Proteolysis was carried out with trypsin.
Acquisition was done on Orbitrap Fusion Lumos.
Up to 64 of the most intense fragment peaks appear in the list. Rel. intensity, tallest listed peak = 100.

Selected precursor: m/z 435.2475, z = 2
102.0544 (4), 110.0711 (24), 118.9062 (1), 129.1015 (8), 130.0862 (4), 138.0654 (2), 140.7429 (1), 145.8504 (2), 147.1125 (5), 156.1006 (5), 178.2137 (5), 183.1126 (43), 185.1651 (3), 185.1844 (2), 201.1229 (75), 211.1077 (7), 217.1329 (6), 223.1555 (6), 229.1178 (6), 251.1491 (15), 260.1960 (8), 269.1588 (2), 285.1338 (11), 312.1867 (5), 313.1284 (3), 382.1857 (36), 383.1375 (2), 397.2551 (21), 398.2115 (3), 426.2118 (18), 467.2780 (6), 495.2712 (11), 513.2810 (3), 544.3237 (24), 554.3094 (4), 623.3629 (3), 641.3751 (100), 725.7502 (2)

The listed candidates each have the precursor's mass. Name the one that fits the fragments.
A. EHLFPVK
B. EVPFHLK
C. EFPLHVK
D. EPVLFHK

B, peptide EVPFHLK. The number of matched b and y ions is 1 for A, 6 for B, 1 for C and 2 for D.

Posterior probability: 98%
Peak labels: 102.0544 (a1), 110.0711 (imm. H), 129.1015 (y1-H2O), 130.0862 (y1-NH3), 147.1125 (y1), 201.1229 (a2), 211.1077 (b2-H2O), 223.1555 (HL-CO internal), 229.1178 (b2), 251.1491 (HL internal), 260.1960 (y2), 285.1338 (FH internal), 382.1857 (PFH internal), 397.2551 (y3), 495.2712 (PFHL internal), 544.3237 (y4), 641.3751 (y5)